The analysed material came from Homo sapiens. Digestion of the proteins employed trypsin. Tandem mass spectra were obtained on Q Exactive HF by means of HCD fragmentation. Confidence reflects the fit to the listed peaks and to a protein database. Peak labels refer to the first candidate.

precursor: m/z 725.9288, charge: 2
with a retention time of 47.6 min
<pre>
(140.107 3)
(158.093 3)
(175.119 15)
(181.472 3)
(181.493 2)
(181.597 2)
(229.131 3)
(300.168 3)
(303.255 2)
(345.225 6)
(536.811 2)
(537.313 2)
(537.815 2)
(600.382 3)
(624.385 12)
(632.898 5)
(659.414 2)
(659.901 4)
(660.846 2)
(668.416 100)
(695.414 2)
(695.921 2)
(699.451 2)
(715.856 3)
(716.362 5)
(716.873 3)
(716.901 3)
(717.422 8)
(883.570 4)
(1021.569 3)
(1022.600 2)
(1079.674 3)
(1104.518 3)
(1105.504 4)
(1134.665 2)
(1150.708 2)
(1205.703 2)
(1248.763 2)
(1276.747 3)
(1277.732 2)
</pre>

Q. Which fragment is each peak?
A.
175.119 y1 +R
600.382 y6
699.451 y7 +V
883.570 y8 +K(+56.03)
632.898 y12++
668.416 y13++ +A
1134.665 b11
1205.703 b12 +A
1276.747 b13 +A
158.093 y1-NH3
229.131 y2-NH3
300.168 y3-NH3
1079.674 y10-NH3
1150.708 y11-NH3
624.385 y12-NH3++
659.901 y13-NH3++
717.422 parent-NH3++

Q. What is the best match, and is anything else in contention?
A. DAPAGRK(+56.03)VGLIAAR (strong)